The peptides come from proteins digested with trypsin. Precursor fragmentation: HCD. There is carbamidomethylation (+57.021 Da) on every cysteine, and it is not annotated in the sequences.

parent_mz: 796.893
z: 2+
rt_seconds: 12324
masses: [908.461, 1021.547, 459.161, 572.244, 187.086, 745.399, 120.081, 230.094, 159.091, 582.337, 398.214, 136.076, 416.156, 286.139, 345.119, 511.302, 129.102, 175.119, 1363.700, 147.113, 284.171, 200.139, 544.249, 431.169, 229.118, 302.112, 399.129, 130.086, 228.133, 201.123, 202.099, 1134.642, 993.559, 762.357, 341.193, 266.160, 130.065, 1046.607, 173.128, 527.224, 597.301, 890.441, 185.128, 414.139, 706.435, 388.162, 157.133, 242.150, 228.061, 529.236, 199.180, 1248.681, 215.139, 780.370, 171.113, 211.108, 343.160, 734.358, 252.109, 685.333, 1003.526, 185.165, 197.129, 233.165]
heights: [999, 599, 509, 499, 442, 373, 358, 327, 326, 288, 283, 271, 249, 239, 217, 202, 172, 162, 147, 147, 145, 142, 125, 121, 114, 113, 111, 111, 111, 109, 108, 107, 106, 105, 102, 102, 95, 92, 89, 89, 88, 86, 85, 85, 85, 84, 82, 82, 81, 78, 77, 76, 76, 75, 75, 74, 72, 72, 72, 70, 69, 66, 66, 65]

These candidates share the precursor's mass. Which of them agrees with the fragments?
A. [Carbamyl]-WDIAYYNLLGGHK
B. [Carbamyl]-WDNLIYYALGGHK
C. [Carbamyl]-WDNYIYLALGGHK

Candidate B, [Carbamyl]-WDNLIYYALGGHK.

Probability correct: 0.99
Peak assignments:
ion	m/z
y8	908.461
y9	1021.547
b3	459.161
b4	572.244
y7	745.399
b1	230.094
imm(W)	159.091
y6	582.337
y4	398.214
imm(Y)	136.076
b2	345.119
y5	511.302
y1-H2O	129.102
y12	1363.700
y1	147.113
y2	284.171
internal-NL-CO	200.139
a4	544.249
a3	431.169
y1-NH3	130.086
internal-NL	228.133
a1	202.099
y10	1134.642
y3	341.193
y2-H2O	266.160
internal-AL	185.128
internal-AL-CO	157.133
internal-ALG	242.150
y11	1248.681
internal-LG	171.113
internal-DNL	343.160
internal-GGH	252.109
b5	685.333